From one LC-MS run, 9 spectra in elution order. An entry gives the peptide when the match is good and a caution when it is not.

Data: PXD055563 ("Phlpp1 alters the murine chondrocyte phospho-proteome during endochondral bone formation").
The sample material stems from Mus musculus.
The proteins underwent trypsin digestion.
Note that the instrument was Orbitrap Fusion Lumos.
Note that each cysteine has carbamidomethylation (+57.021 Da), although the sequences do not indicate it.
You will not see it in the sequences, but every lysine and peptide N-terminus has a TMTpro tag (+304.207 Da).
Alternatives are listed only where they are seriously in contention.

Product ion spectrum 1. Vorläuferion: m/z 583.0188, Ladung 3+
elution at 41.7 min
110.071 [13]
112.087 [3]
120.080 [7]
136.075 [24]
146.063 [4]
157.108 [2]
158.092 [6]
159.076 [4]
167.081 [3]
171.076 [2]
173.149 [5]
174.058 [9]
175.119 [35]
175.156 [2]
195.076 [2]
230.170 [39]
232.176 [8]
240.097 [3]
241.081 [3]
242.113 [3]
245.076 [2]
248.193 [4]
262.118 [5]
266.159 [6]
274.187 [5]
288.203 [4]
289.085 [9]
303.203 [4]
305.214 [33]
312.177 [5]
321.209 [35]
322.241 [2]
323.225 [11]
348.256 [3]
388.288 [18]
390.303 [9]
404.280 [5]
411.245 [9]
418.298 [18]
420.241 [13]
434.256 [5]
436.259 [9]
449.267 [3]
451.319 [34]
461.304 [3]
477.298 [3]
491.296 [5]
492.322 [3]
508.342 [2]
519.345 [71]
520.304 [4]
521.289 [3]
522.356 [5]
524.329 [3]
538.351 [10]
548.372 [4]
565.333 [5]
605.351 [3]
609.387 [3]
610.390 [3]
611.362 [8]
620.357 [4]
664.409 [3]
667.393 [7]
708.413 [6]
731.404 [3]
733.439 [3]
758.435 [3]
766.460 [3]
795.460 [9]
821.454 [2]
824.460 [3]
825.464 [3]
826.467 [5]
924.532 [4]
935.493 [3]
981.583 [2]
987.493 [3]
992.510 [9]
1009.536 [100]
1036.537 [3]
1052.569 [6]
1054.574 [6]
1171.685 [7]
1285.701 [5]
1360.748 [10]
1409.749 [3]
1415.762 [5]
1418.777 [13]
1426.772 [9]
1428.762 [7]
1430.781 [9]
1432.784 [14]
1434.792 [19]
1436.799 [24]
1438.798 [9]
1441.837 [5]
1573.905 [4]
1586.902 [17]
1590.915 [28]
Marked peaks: 451.319 is y1, 538.351 is y2, 667.393 is y3, 766.460 is y4, 664.409 is y6^2, 420.241 is b1, 981.583 is b3, 491.296 is b3^2, 605.351 is b5^2, 305.214 is intact tag
Leading candidate: DKEVESK
How sure: probable, 90%
Mods: only the fixed ones | Monoisotopic mass: 1746.0345 Da | Order taken from the database: K2-E3

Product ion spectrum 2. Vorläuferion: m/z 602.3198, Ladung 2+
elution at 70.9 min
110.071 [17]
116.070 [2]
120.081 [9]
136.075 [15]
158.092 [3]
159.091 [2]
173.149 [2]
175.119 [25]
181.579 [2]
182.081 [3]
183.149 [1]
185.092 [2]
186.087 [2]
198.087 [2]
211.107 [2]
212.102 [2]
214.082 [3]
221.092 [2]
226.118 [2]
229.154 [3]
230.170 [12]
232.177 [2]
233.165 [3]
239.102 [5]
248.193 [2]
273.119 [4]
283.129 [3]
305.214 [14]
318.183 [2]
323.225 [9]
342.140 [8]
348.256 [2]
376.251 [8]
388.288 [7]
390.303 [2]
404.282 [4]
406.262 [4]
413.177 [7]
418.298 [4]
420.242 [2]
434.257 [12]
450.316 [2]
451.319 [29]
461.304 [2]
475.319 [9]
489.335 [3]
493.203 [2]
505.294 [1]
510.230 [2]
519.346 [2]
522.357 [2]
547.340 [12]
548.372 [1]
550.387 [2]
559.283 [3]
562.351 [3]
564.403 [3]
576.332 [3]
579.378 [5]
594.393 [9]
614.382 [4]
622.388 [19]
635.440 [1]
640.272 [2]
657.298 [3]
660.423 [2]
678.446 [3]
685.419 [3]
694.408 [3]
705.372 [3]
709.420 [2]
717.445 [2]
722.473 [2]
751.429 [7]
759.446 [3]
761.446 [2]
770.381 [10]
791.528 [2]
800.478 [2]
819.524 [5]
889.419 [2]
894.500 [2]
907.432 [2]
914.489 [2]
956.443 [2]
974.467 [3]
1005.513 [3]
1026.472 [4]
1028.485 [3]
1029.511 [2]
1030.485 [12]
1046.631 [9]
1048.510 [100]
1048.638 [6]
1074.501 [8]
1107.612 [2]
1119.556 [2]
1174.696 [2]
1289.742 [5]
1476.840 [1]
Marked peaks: 175.119 is y1, 510.230 is y4, 657.298 is y5, 770.381 is y6, 434.257 is b1, 547.340 is b2, 694.408 is b3, 751.429 is b4, 914.489 is b5, 1029.511 is b6, 158.092 is y1-NH3, 273.119 is y2-NH3, 493.203 is y4-NH3, 640.272 is y5-NH3, 406.262 is a1, 519.346 is a2, 318.183 is IFG internal, 120.081 is imm. F, 136.075 is imm. Y, 305.214 is intact tag
Leading candidate: EIFGYDR
How sure: secure, 99%
Mods: only the fixed ones | Monoisotopic mass: 1202.6256 Da | Order taken from the database: none

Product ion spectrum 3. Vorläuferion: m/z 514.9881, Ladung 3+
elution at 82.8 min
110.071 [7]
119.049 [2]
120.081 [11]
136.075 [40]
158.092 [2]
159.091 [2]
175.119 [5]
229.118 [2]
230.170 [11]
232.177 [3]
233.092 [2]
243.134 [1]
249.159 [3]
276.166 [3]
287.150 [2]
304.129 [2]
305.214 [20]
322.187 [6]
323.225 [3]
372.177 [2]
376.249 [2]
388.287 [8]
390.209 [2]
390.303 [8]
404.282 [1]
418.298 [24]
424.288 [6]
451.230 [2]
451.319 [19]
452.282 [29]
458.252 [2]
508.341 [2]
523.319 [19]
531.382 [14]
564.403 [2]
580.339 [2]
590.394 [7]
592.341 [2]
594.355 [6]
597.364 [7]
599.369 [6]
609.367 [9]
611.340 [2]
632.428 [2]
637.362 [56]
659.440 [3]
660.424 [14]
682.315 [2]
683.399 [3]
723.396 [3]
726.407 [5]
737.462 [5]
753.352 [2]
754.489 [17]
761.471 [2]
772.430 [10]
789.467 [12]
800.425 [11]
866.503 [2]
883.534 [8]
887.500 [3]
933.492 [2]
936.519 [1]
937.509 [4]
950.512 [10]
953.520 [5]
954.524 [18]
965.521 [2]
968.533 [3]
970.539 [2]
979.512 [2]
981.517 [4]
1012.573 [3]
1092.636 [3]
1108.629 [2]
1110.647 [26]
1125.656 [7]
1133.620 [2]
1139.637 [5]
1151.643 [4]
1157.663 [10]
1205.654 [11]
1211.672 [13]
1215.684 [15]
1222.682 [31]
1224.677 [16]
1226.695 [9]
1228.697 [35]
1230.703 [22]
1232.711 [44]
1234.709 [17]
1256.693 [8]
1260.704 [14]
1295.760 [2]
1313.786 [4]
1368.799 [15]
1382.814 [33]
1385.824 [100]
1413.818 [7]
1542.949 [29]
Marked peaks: 451.319 is y1, 754.489 is y3, 883.534 is y4, 1012.573 is y5, 1125.656 is y6, 418.298 is b1, 531.382 is b2, 660.424 is b3, 789.467 is b4, 1092.636 is b6, 590.394 is y2-NH3, 737.462 is y3-NH3, 866.503 is y4-NH3, 1108.629 is y6-NH3, 390.303 is a1, 632.428 is a3, 761.471 is a4, 1542.949 is p, 120.081 is imm. F, 305.214 is intact tag
Leading candidate: ILEEFRK
How sure: secure, 99%
Mods: only the fixed ones | Monoisotopic mass: 1541.9427 Da | Order taken from the database: F5-R6

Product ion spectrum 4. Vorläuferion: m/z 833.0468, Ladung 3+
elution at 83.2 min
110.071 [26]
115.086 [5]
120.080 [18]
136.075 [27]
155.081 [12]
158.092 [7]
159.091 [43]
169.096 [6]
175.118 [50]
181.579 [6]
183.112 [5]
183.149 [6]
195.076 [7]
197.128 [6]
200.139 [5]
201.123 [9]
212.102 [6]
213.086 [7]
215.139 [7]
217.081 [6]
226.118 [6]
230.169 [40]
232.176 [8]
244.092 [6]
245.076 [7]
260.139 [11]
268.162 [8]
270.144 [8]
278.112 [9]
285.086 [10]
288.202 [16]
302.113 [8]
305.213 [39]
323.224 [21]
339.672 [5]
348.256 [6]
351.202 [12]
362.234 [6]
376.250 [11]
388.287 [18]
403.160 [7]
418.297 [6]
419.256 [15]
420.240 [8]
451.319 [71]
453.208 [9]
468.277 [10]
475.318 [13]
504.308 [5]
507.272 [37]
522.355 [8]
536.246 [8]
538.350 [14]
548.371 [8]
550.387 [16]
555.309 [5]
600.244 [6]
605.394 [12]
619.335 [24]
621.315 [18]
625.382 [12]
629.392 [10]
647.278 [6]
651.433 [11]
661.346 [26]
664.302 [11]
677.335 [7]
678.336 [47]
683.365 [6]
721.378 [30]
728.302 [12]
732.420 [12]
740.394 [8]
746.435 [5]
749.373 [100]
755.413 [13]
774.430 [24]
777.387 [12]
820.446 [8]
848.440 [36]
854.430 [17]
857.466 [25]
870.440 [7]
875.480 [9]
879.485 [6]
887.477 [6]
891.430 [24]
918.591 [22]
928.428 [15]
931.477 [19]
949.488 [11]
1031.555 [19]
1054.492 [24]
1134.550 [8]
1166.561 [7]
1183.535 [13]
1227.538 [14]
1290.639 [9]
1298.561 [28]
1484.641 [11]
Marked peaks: 175.118 is y1, 453.208 is y3, 600.244 is y4, 728.302 is y5, 419.256 is b1, 621.315 is b3, 678.336 is b4, 749.373 is b5, 848.440 is b6, 949.488 is b7, 158.092 is y1-NH3, 536.246 is y4-CH4SO, 664.302 is y5-CH4SO, 777.387 is y6-CH4SO, 891.430 is y7-CH4SO, 1054.492 is y8-CH4SO, 1183.535 is y9-CH4SO, 1298.561 is y10-CH4SO, 1484.641 is y11-CH4SO, 931.477 is b7-H2O, 721.378 is a5, 820.446 is a6, 244.092 is DGA internal, 403.160 is TWD internal, 136.075 is imm. Y, 159.091 is imm. W, 305.213 is intact tag
Leading candidate: NSDGAVTWDEYNIQM(+15.99)YDR
How sure: secure, 99%
Mods: oxidation on M15 | Monoisotopic mass: 2496.1188 Da | Order taken from the database: S2-D3, W8-I13, Y16-D17
Further peaks fit a co-eluting peptide: SDPGITVSTQTDAPGLTVK (3+), giving 451.319 is y1, 507.272 is b2, 550.387 is y2, 651.433 is y3, 661.346 is b4, 774.430 is b5, 875.480 is b6, 918.591 is y6

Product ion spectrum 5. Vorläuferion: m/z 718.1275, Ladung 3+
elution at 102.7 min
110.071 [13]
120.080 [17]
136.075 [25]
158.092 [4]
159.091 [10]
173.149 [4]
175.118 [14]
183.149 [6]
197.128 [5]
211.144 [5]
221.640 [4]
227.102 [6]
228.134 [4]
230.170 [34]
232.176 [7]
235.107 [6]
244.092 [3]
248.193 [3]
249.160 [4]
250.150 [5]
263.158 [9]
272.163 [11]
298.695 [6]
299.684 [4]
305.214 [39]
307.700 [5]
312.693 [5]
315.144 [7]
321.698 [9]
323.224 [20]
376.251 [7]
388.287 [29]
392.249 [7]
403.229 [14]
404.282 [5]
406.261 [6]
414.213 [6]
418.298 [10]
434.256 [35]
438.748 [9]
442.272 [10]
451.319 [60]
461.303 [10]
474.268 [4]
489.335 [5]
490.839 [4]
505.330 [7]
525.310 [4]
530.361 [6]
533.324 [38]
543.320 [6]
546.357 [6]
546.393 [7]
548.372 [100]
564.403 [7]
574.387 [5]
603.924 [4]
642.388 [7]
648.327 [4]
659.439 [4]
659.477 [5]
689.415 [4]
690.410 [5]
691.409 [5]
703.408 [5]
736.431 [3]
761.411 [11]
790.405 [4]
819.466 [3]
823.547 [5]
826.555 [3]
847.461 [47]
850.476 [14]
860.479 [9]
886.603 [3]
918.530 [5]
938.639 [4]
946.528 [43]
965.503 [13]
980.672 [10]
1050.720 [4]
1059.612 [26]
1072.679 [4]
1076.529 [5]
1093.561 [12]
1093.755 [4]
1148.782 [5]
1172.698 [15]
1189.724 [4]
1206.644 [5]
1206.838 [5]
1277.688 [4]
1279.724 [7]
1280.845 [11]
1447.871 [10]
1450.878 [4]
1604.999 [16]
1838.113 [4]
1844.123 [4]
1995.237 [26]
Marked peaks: 451.319 is y1, 548.372 is y2, 980.672 is y3, 490.839 is y3^2, 1093.755 is y4, 1206.838 is y5, 603.924 is y5^2, 434.256 is b1, 533.324 is b2, 847.461 is b4, 946.528 is b5, 1059.612 is b6, 1172.698 is b7, 1604.999 is b8, 530.361 is y2-H2O, 406.261 is a1, 505.330 is a2, 691.409 is a3, 819.466 is a4, 918.530 is a5, 414.213 is VWQ internal, 659.477 is ILK internal, 159.091 is imm. W, 305.214 is intact tag
Leading candidate: EVWQVILKPK
How sure: secure, 99%
Mods: only the fixed ones | Monoisotopic mass: 2151.3601 Da | Order taken from the database: W3-Q4

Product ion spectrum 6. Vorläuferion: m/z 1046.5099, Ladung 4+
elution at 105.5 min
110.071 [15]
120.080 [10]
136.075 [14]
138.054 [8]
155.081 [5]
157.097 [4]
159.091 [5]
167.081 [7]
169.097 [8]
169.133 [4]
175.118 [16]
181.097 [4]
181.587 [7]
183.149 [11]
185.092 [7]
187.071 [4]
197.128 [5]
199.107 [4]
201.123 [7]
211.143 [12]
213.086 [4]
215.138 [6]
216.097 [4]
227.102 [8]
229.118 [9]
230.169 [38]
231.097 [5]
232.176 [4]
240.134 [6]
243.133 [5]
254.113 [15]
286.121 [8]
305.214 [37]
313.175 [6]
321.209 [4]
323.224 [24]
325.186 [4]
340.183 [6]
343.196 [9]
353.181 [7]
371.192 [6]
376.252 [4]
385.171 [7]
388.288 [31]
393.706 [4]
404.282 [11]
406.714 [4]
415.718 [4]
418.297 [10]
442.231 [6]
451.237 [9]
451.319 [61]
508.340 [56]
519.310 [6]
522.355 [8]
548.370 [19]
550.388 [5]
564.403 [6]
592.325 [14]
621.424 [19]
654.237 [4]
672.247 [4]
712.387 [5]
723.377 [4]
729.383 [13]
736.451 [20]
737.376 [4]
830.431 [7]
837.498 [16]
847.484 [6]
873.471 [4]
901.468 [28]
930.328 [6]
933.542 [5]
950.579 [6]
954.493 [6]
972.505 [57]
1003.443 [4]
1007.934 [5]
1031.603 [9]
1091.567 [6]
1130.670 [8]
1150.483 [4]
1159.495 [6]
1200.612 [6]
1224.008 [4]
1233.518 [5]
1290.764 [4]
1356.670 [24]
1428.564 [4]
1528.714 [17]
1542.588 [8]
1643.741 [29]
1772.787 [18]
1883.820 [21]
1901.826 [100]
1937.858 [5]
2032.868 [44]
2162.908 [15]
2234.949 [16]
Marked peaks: 451.319 is y1, 508.340 is y2, 621.424 is y3, 736.451 is y4, 837.498 is y5, 950.579 is y6, 592.325 is b3, 729.383 is b4, 830.431 is b5, 415.718 is b5^2, 901.468 is b6, 451.237 is b6^2, 972.505 is b7, 1356.670 is b11, 1528.714 is b13, 1643.741 is b14, 1772.787 is b15, 1901.826 is b16, 2032.868 is b17, 2234.949 is b19, 406.714 is b5-H2O^2, 442.231 is b6-H2O^2, 954.493 is b7-H2O, 1883.820 is b16-H2O, 1007.934 is b17-H2O^2, 1159.495 is b20-H2O^2, 1224.008 is b21-H2O^2, 873.471 is a6, 157.097 is PS-CO internal, 167.081 is PS-H2O internal, 169.097 is AP internal, 181.097 is PT-H2O internal, 185.092 is PS internal, 187.071 is AD internal, 197.128 is LT-H2O internal, 199.107 is PT internal, 201.123 is EV-CO internal, 213.086 is TE-H2O internal, 215.138 is LT internal, 229.118 is EV internal, 231.097 is TE internal, 240.134 is AAP internal, 243.133 is EL internal, 371.192 is PSSV internal, 385.171 is PTAD internal, 110.071 is imm. H, 305.214 is intact tag
Leading candidate: TADHTAAPTADGDDEEMMATEVAPSSVVELTDLGK
How sure: secure, 99%
Mods: only the fixed ones | Monoisotopic mass: 4182.0117 Da | Order taken from the database: T1-D3, P8-D11, G12-D13, M18-A19, T20-E29

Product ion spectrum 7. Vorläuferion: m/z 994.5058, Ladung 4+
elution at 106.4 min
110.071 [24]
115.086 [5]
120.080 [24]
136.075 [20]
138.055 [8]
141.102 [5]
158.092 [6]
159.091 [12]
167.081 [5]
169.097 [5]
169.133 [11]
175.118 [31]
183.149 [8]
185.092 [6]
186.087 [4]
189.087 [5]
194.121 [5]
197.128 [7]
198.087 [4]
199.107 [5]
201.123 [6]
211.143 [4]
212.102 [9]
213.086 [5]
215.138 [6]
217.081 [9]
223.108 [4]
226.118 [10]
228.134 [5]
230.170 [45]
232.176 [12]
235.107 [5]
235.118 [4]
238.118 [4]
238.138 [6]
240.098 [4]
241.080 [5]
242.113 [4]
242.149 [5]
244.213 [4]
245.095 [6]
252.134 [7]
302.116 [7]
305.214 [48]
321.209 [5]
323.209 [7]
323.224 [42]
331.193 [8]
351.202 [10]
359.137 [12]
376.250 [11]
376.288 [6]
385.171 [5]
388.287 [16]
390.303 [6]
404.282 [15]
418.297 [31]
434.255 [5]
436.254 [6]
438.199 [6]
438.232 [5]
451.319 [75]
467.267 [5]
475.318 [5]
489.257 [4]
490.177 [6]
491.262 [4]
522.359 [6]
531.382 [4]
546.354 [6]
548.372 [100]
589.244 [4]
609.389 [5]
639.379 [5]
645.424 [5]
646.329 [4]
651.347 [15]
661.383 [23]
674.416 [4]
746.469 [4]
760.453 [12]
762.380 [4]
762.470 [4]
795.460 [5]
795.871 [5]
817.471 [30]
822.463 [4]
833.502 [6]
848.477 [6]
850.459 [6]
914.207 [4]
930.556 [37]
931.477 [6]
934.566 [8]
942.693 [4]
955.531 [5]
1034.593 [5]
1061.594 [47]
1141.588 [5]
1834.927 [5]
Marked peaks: 451.319 is y1, 548.372 is y2, 762.470 is y4, 418.297 is b1, 546.354 is b2, 661.383 is b3, 760.453 is b4, 817.471 is b5, 930.556 is b6, 1061.594 is b7, 390.303 is a1, 252.134 is PGP internal, 351.202 is VPGP internal, 385.171 is PASE internal, 438.232 is PGPVS internal, 490.177 is PMGGM(+15.99) internal, 589.244 is PMGGM(+15.99)V internal, 305.214 is intact tag
Leading candidate: IQDVGLMPMGGM(+15.99)VPGPVSAAAPASEAAEEEDVPK
How sure: uncertain, 50%
Also possible: IQDVGLMPM(+15.99)GGMVPGPVSAAAPASEAAEEEDVPK, uncertain, 40%
The fragments leave the site open.

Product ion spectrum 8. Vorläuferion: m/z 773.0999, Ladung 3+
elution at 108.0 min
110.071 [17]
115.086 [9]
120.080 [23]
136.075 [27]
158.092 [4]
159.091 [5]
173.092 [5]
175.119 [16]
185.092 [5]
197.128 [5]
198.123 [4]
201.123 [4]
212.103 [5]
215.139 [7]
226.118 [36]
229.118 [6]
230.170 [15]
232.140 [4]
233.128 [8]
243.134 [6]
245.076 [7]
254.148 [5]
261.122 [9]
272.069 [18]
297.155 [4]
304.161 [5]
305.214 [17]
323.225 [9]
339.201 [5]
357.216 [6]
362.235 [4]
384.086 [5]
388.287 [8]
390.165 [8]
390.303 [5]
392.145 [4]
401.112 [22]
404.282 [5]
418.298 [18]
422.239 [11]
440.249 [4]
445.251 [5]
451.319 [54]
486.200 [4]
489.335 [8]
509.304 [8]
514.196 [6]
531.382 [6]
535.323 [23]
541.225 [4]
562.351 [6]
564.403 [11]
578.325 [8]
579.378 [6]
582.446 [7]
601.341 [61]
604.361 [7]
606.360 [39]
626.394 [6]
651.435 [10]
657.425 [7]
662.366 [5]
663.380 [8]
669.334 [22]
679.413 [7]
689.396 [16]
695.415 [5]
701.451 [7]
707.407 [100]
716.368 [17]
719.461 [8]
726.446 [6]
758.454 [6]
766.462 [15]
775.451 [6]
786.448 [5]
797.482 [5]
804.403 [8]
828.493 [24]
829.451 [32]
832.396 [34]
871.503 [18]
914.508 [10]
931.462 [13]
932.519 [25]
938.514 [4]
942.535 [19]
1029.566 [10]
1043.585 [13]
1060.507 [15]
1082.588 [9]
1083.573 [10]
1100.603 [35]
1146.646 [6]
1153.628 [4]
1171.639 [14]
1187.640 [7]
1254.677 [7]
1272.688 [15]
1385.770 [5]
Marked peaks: 175.119 is y1, 232.140 is y2, 445.251 is y4, 601.341 is y6, 716.368 is y7, 829.451 is y8, 942.535 is y9, 1043.585 is y10, 1100.603 is y11, 1171.639 is y12, 1272.688 is y13, 1385.770 is y14, 535.323 is b2, 606.360 is b3, 707.407 is b4, 932.519 is b6, 1146.646 is b8, 158.092 is y1-NH3, 1082.588 is y11-H2O, 1083.573 is y11-NH3, 1153.628 is y12-H2O, 1254.677 is y13-H2O, 689.396 is b4-H2O, 786.448 is b5-H2O, 914.508 is b6-H2O, 679.413 is a4, 339.201 is PQI internal, 440.249 is TPQI internal, 305.214 is intact tag
Leading candidate: MVATPQITAGTILDGVNVGR
How sure: secure, 99%
Mods: only the fixed ones | Monoisotopic mass: 2316.2796 Da | Order taken from the database: M1-V2, P5-Q6, G15-V16, N17-V18

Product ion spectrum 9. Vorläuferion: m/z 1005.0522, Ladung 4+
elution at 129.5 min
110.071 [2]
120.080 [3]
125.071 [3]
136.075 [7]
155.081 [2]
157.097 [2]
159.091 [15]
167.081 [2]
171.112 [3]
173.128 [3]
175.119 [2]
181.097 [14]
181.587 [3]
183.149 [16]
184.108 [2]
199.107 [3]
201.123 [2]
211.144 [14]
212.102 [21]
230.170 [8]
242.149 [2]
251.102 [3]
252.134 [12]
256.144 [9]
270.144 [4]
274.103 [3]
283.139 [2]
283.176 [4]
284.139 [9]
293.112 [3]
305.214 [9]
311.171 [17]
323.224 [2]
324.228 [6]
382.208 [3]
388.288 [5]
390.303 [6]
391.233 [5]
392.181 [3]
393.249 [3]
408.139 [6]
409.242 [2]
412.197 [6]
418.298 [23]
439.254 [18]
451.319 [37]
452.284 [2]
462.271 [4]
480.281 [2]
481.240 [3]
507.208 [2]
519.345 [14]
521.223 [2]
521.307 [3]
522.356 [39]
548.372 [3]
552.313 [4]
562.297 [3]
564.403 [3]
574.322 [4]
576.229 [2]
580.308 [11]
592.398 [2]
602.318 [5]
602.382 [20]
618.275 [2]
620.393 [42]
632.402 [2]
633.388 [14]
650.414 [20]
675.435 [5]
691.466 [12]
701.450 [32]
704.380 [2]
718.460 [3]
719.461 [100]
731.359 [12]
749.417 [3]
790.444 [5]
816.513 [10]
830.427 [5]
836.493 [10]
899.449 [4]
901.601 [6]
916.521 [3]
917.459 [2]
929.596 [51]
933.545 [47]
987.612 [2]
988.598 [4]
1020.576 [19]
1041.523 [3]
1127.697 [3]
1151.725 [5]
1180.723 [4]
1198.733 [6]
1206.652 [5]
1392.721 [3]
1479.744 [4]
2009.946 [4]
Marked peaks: 451.319 is y1, 522.356 is y2, 650.414 is y3, 836.493 is y4, 933.545 is y5, 1020.576 is y6, 1206.652 is y7, 1392.721 is y9, 1479.744 is y10, 418.298 is b1, 519.345 is b2, 620.393 is b3, 719.461 is b4, 816.513 is b5, 929.596 is b6, 1127.697 is b8, 1198.733 is b9, 632.402 is y3-H2O, 633.388 is y3-NH3, 916.521 is y5-NH3, 602.382 is b3-H2O, 701.450 is b4-H2O, 1180.723 is b9-H2O, 390.303 is a1, 592.398 is a3, 691.466 is a4, 901.601 is a6, 171.112 is PT-CO internal, 173.128 is TV-CO internal, 181.097 is PT-H2O internal, 183.149 is PL-CO internal, 184.108 is PN-CO internal, 199.107 is PT internal, 201.123 is TV internal, 211.144 is PL internal, 212.102 is PN internal, 252.134 is PTA-H2O internal, 256.144 is PW-CO internal, 270.144 is PTA internal, 274.103 is SGE internal, 283.139 is APN internal, 284.139 is PW internal, 293.112 is YE internal, 311.171 is PNV internal, 324.228 is PII internal, 382.208 is APNV internal, 392.181 is IDY internal, 408.139 is DYE internal, 409.242 is PLPT internal, 412.197 is PWQ internal, 439.254 is PIID internal, 480.281 is PLPTA internal, 481.240 is PTAPN internal, 507.208 is DYEV internal, 521.223 is IDYE internal, 521.307 is PNVPI internal, 580.308 is PTAPNV internal, 602.318 is PIIDY internal, 731.359 is PIIDYE internal, 136.075 is imm. Y, 159.091 is imm. W, 305.214 is intact tag
Leading candidate: ITTVPLPTAPNVPIIDYEVSISGEWSPWQAK
How sure: secure, 99%
Mods: only the fixed ones | Monoisotopic mass: 4016.1796 Da | Order taken from the database: P7-T8, P10-I21, G23-E24